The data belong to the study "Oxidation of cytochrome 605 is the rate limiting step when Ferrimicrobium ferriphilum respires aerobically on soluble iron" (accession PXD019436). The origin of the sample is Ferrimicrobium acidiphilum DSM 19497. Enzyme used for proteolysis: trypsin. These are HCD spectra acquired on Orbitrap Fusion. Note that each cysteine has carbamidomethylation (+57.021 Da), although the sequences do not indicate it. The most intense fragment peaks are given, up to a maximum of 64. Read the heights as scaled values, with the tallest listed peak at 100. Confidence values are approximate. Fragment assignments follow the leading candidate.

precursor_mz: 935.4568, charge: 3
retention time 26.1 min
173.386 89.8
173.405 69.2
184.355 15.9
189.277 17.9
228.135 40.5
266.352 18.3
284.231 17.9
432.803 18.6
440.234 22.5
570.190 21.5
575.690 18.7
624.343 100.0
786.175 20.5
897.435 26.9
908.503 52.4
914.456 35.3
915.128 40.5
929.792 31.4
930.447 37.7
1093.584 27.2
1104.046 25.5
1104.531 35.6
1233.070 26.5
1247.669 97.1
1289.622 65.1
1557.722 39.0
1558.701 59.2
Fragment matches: 624.343 y13++; 1247.669 y13; 908.503 y9; 228.135 b2; 1557.722 b15; 930.447 b9-NH3; 929.792 parent-NH3+++; 1093.584 y11; 440.234 y4
ID: VQLEEGPGHYAGTAM(ox)PGNAGNIALAGHR
How sure: 0.60
Close rivals: none